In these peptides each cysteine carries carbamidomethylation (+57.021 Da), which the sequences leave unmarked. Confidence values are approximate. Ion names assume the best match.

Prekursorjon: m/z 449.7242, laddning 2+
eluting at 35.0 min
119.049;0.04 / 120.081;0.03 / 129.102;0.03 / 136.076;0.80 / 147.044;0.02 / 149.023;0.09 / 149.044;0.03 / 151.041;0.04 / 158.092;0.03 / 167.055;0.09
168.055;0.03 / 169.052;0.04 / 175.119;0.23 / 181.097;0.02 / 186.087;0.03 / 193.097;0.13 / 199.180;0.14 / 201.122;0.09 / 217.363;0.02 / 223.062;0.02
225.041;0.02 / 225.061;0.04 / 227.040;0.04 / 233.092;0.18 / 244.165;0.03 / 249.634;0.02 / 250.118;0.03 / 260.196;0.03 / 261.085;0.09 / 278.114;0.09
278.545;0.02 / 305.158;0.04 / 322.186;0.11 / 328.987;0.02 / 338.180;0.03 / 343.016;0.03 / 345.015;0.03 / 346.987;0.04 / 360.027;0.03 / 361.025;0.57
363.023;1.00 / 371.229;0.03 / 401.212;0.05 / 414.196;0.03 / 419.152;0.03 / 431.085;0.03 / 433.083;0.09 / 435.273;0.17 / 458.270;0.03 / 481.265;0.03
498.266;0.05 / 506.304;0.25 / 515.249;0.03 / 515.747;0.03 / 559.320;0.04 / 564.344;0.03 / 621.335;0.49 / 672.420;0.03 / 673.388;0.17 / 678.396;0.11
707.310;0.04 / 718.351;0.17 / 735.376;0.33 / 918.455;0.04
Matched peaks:
175.12	y1
322.19	y2
435.27	y3
506.30	y4
621.34	y5
735.38	y6
278.11	b2
158.09	y1-17
305.16	y2-17
718.35	y6-17
261.09	b2-17
707.31	b6-17
250.12	a2
414.20	int(NDAL)
120.08	Imm-F
136.08	Imm-Y
Proposed peptides:
* YNDALFR (99%)
PTMs: none; Chemical formula: C41H59N11O12; Calculated monoisotopic mass: 897.4345 Da; Error: -0.7 ppm; Intensity explained: 43%; Protein: Claudin domain-containing protein 1 (CLDND1, Q9NY35); Position in protein: 64-70; Organism: Homo sapiens

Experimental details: The biological source of the sample is Homo sapiens. The method of fragmentation was HCD.